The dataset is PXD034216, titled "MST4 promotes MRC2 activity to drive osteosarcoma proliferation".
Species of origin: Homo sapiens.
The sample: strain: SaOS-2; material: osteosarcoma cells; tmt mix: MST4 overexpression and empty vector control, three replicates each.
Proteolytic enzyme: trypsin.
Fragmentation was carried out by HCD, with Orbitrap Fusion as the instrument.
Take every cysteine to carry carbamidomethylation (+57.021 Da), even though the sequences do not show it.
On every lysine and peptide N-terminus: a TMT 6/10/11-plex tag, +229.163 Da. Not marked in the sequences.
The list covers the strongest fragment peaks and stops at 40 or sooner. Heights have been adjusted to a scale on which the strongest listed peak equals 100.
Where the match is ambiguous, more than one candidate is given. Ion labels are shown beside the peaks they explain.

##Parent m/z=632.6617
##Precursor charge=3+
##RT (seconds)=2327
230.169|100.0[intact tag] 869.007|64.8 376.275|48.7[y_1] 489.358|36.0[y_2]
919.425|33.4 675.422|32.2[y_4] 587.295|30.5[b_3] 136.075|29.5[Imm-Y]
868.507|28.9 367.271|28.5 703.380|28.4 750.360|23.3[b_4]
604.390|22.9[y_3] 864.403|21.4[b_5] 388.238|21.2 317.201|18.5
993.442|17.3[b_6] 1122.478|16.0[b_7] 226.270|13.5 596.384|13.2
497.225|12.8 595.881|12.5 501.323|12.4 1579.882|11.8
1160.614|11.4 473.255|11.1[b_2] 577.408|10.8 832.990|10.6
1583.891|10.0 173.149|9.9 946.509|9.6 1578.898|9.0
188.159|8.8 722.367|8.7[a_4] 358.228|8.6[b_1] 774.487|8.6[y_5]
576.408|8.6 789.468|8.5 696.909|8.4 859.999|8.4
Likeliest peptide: QDNYNEEVADLK
Assignment confidence: very high
Also possible: -
Chemical formula: C76[13C]8H132N18[15N]2O29
Precursor mass error: -2.4 ppm
Explained intensity: 50%
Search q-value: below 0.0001
Protein: Activating signal cointegrator 1 complex subunit 3 (ASCC3, Q8N3C0)
Taxon: Homo sapiens
Precursor neutral mass: 1894.963 Da